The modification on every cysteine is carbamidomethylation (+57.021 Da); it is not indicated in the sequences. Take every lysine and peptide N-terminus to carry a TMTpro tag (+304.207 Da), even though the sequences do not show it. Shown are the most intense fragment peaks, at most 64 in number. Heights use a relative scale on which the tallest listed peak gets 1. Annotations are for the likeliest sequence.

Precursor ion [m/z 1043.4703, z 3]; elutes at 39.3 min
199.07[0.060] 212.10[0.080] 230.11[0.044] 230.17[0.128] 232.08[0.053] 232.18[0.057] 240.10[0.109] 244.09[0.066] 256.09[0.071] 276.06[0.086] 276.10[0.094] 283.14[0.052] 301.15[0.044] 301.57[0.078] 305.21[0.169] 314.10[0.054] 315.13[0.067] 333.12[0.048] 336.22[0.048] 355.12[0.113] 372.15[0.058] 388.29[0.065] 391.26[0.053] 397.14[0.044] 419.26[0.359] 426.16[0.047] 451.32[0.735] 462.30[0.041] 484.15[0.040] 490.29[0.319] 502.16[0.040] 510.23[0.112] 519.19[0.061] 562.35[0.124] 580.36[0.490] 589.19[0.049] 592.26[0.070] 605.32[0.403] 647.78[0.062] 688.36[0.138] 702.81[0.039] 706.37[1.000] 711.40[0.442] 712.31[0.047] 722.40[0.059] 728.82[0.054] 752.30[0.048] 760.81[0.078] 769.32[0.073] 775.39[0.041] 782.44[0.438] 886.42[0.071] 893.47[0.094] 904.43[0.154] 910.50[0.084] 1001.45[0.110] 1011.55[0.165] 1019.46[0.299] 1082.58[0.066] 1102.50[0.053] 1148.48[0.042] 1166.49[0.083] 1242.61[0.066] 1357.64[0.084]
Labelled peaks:
m/z 451.32: y1 +K
m/z 580.36: y2 +E
m/z 711.40: y3 +M
m/z 782.44: y4 +A
m/z 910.50: y5 +Q
m/z 1011.55: y6 +T
m/z 1082.58: y7 +A
m/z 1242.61: y8 +C
m/z 1357.64: y9 +D
m/z 419.26: b1 +N
m/z 490.29: b2 +A
m/z 605.32: b3 +D
m/z 562.35: y2-18
m/z 893.47: y5-17
m/z 688.36: b4-64
m/z 775.39: b5-64
m/z 904.43: b6-64
m/z 1019.46: b7-64
m/z 1166.49: b8-64
m/z 391.26: a1
m/z 462.30: a2
m/z 212.10: int TQ-18
m/z 230.11: int TQ
m/z 232.08: int CA
m/z 244.09: int QD
m/z 276.06: int DC
m/z 276.10: int M[+15.9949]Q
m/z 283.14: int ATQ-18
m/z 301.15: int ATQ
m/z 315.13: int QDA
m/z 333.12: int CAT
m/z 372.15: int QQD
m/z 519.19: int DM[+15.9949]QQ
m/z 305.21: intact tag
Assignment: NADM[+15.9949]SEDM[+15.9949]QQDAVDCATQAMEK (prob. 0.90)
Modifications: oxidation on M4 and oxidation on M8
Monoisotopic mass: 3127.3699 Da
Bond coverage: 12 of 21
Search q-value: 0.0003
Organism: Rattus norvegicus
Neutral mass: 3127.389 Da

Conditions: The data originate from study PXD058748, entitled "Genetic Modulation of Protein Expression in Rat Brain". Sample organism: Rattus norvegicus. Sample conditions: material: whole brain. Proteins were proteolysed with trypsin. Run on Orbitrap Fusion, fragmented with HCD.